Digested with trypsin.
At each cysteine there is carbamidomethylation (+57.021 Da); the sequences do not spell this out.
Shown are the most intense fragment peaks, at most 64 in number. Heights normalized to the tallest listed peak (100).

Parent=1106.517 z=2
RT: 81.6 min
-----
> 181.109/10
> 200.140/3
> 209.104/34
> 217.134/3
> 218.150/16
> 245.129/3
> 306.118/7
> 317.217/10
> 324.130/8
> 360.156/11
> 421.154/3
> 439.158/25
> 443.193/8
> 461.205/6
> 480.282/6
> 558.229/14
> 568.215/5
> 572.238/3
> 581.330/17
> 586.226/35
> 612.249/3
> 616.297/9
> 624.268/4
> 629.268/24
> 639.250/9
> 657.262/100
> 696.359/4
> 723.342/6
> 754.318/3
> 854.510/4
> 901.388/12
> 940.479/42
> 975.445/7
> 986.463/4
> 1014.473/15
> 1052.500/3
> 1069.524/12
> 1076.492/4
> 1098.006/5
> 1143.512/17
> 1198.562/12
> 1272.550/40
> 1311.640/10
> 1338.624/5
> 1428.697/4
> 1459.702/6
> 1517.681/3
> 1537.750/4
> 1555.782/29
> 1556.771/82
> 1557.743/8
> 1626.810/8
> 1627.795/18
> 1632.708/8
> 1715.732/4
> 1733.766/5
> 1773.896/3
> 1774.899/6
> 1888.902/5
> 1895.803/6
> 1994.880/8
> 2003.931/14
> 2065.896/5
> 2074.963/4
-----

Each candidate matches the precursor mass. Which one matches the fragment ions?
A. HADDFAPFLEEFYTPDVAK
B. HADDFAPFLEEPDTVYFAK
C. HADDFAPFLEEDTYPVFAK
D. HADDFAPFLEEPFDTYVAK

Select D (HADDFAPFLEEPFDTYVAK).

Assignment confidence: confident, 99%
Fragment annotation: 657.262 b_6, 940.479 y_8, 1272.550 b_11, 586.226 b_5, 209.104 b_2, 1555.782 y_13, 439.158 b_4, 629.268 a_6, 581.330 y_5, 1143.512 b_10, 218.150 y_2, 1014.473 b_9, 558.229 a_5, 2003.931 y_17, 1069.524 y_9, 901.388 b_8, 1198.562 y_10, 360.156 int. PFD, 1311.640 y_11, 181.109 a_2, 317.217 y_3, 616.297 int. PFLEE, 639.250 b_6-H2O, 1994.880 b_17, 324.130 b_3, 1626.810 y_14, 306.118 b_3-H2O, 480.282 y_4, 461.205 int. PFDT, 1895.803 b_16, 1888.902 y_16, 568.215 b_5-H2O, 2065.896 b_18, 1098.006 p-NH3++, 624.268 int. PFDTY, 696.359 y_6, 1537.750 y_13-H2O, 2074.963 y_18, 754.318 b_7, 245.129 int. PF, 1052.500 y_9-NH3, 200.140 y_2-H2O, 217.134 int. PF-CO